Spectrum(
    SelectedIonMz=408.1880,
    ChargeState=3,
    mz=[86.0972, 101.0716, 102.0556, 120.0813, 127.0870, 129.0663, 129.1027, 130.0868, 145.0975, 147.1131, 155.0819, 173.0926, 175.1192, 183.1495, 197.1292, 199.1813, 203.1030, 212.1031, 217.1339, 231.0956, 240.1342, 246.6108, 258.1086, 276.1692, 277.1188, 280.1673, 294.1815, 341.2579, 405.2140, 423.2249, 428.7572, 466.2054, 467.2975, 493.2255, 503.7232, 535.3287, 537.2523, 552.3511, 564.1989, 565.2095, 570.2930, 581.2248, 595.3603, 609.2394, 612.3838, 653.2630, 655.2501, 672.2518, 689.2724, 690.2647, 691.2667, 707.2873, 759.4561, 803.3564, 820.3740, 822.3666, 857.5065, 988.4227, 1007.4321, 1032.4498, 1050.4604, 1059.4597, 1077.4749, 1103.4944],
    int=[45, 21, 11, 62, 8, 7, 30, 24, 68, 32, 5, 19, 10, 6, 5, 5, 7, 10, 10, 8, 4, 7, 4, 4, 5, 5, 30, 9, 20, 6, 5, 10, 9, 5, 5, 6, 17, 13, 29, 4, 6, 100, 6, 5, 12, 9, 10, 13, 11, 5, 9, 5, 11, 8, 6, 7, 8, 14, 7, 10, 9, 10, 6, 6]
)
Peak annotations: 86.0972 (imm. L/I) | 102.0556 (imm. E) | 120.0813 (imm. F) | 129.1027 (y1-H2O) | 130.0868 (y1-NH3) | 145.0975 (a2) | 147.1131 (y1) | 155.0819 (b2-H2O) | 173.0926 (b2) | 203.1030 (TE-CO internal) | 231.0956 (TE internal) | 276.1692 (y2-H2O) | 277.1188 (FE internal) | 294.1815 (y2) | 405.2140 (y3-H2O) | 423.2249 (y3) | 466.2054 (y7-H2O²⁺) | 570.2930 (y4) | 803.3564 (y6-NH3) | 1103.4944 (y9-H2O)
Possible peptides: {"TATEIDFEFK plus a sodium ion in place of a proton (+21.982 Da), site not determined": "90%"}
Taxon: Sordaria macrospora

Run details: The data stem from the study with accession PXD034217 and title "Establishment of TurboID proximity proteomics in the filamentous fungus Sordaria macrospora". Sampled organism(s): Sordaria macrospora. Sample conditions: material: mycelium; medium: Sordaria Westergaard's medium with 50 nM biotin and 40 mg/L arginine; time: 4 days growth; treatment: biotin boost 10 µM, 30 min; extract: biotin affinity purification (Strep-Tactin). The enzyme used for digestion was trypsin. The data come from Q Exactive HF. Where isotope peaks gave a fragment's charge, it was converted to its singly charged m/z.